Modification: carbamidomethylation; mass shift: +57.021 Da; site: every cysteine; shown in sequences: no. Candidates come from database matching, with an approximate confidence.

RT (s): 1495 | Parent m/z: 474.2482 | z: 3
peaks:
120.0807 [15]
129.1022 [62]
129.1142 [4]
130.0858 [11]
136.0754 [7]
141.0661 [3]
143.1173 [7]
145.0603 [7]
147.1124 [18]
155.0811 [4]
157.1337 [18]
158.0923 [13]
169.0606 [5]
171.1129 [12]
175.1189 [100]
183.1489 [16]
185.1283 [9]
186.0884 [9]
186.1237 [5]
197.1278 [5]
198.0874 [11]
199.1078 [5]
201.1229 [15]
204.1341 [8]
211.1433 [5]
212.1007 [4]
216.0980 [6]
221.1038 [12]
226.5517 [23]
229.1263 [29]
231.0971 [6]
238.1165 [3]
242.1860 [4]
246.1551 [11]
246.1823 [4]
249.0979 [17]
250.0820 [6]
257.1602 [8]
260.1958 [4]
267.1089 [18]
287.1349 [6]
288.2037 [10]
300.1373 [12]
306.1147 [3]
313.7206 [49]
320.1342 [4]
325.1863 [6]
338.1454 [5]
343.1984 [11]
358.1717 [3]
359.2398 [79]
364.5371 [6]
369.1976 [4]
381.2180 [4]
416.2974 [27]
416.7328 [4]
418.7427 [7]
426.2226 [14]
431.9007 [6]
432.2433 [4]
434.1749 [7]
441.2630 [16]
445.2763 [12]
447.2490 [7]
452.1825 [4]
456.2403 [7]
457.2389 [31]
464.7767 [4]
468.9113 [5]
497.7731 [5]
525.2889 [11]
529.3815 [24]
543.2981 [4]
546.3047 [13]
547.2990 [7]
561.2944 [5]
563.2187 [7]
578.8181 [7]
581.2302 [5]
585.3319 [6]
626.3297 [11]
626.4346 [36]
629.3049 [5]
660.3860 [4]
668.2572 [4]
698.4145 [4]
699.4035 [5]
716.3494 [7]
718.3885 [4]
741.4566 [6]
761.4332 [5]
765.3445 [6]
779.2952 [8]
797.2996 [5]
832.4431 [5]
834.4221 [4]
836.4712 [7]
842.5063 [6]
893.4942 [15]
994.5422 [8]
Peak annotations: 129.1142: imm(R) | 145.0603: b2 | 158.0923: y1-17 | 175.1189: y1 | 198.0874: b3-18 | 216.0980: b3 | 369.1976: y3 | 418.7427: y8^2 | 426.2226: y4 | 447.2490: y9^2 | 497.7731: y10^2 | 525.2889: y5 | 546.3047: y11^2 | 626.3297: y6 | 836.4712: y8 | 893.4942: y9 | 994.5422: y10
Best hit: GSANPTGPLTVGHGR
Est. probability: 0.99
Alternatives: -
PTMs: none; Molecular formula: C59H97N21O20; Bond coverage: 11 of 14; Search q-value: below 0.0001; Protein match: Arginine--tRNA ligase (argS, H9UA12); Protein positions: 116-130; Organism: Fervidobacterium pennivorans; Peptide ends: one end was not made by the enzyme

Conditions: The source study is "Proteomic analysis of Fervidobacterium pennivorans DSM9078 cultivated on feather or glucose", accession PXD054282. Organism: Fervidobacterium pennivorans DSM 9078. Sample conditions: strain: DSM 9078; genome: CP003260. Digestion of the proteins employed trypsin. Acquisition instrument: Orbitrap Exploris 480.